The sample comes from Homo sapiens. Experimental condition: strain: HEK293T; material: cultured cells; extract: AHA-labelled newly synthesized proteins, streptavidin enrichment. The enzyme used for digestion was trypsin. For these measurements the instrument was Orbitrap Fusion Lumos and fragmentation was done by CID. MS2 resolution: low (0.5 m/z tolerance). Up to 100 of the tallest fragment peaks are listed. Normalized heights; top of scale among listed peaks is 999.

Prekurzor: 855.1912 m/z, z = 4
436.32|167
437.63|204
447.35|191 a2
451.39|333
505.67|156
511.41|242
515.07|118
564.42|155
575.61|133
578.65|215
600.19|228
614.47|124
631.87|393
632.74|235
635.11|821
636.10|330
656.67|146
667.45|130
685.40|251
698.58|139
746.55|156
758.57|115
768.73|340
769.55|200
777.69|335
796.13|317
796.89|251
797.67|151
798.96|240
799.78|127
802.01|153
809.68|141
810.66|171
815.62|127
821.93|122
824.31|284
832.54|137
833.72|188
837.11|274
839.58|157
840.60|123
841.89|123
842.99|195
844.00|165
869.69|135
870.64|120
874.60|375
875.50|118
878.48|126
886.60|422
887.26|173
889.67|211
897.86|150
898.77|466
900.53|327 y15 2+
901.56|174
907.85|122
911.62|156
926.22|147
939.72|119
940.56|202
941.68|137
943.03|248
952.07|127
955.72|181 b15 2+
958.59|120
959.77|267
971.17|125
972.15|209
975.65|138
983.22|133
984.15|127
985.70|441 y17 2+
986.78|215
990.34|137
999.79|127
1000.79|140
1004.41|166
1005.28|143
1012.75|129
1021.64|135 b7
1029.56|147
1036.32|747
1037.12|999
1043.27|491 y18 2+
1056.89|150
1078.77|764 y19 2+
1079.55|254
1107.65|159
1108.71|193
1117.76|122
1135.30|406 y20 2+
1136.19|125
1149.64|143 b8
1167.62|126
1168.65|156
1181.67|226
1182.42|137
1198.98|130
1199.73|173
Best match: (+304.21)-LGNVDAFQLADGLQYIFAHVGQLTGM(+15.99)YR
Match probability: 0.90
Mods: a TMTpro tag on the N-terminus and oxidation on M26
Formula: C149[13C]7H238N38[15N]2O44S
Calculated monoisotopic mass: 3416.7512 Da